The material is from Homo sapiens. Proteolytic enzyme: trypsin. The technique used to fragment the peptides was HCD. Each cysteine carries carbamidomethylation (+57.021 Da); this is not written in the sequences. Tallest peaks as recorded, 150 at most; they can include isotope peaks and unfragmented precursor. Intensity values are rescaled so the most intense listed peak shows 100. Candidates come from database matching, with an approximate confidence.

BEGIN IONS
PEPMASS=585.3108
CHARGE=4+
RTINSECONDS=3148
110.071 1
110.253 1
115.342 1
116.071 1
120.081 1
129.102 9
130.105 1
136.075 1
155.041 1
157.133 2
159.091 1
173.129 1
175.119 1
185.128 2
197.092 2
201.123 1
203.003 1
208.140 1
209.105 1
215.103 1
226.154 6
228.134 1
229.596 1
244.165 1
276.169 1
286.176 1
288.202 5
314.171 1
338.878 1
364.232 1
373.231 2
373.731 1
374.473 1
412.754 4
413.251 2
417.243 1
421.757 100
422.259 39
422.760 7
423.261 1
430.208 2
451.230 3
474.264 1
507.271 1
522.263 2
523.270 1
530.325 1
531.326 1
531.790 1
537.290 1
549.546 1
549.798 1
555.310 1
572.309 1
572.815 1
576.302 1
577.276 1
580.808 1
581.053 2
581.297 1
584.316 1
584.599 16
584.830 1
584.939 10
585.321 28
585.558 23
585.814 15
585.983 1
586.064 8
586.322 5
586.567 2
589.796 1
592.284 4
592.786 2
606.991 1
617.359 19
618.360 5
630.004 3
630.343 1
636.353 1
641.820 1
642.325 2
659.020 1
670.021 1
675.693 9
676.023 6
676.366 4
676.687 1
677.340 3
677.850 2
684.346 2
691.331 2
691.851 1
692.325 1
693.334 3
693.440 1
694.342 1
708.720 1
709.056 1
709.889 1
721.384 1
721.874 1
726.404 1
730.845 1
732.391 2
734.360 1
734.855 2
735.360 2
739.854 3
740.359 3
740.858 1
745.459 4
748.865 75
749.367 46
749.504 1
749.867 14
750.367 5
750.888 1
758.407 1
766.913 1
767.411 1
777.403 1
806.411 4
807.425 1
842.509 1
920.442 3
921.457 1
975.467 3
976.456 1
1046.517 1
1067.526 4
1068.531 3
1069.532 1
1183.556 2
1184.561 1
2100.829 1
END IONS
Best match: [Acetyl]-TAVHAGNINFKWDPKSLEIR (0.99)
Mods: acetylation on the N-terminus | Chemical formula: C106H164N30O30 | Theoretical neutral mass: 2337.2230 Da | Precursor error: -3.8 ppm | Bond coverage: 17 of 19 | Taxon: Homo sapiens
Ion assignments:
* 110.071 = H immonium
* 116.071 = a1
* 120.081 = F immonium
* 159.091 = W immonium
* 173.129 = internal-SL-CO
* 175.119 = y1
* 197.092 = b2-H2O
* 201.123 = internal-SL
* 209.105 = internal-HA
* 215.103 = b2
* 226.154 = internal-PK
* 228.134 = internal-NI
* 276.169 = internal-FK
* 286.176 = a3
* 288.202 = y2
* 314.171 = b3
* 364.232 = y6-H2O++
* 373.231 = y6++
* 373.731 = y6++ iso1
* 412.754 = y7-H2O++
* 417.243 = y3
* 421.757 = y7++
* 422.259 = y7++ iso1
* 422.760 = y7++ iso2
* 423.261 = y7++ iso3
* 430.208 = internal-KWD
* 451.230 = b4
* 522.263 = b5
* 523.270 = b5 iso1
* 530.325 = y4
* 531.326 = y4 iso1
* 531.790 = y18++++
* 549.546 = y19++++
* 549.798 = y19++++ iso1
* 555.310 = internal-PKSLE
* 572.309 = y9++
* 572.815 = y9++ iso1
* 577.276 = internal-FKWD
* 580.808 = prec-H2O++++
* 581.053 = prec-NH3++++
* 589.796 = b11-NH3++
* 617.359 = y5
* 618.360 = y5 iso1
* 630.004 = y16+++
* 630.343 = y16+++ iso1
* 636.353 = y10++
* 675.693 = y17+++
* 676.023 = y17+++ iso1
* 684.346 = b18+++
* 693.334 = b7
* 694.342 = b7 iso1
* 708.720 = y18+++
* 709.056 = y18+++ iso1
* 709.889 = y11++
* 732.391 = y19+++
* 739.854 = b13-H2O++
* 740.359 = b13-H2O++ iso1
* 740.858 = b13-H2O++ iso2
* 745.459 = y6
* 748.865 = b13++
* 749.367 = b13++ iso1
* 749.867 = b13++ iso2
* 750.367 = b13++ iso3
* 758.407 = y12-NH3++
* 766.913 = y12++
* 767.411 = y12++ iso1
* 806.411 = b8
* 842.509 = y7
* 920.442 = b9
* 1067.526 = b10
* 1068.531 = b10 iso1
* 1069.532 = b10 iso2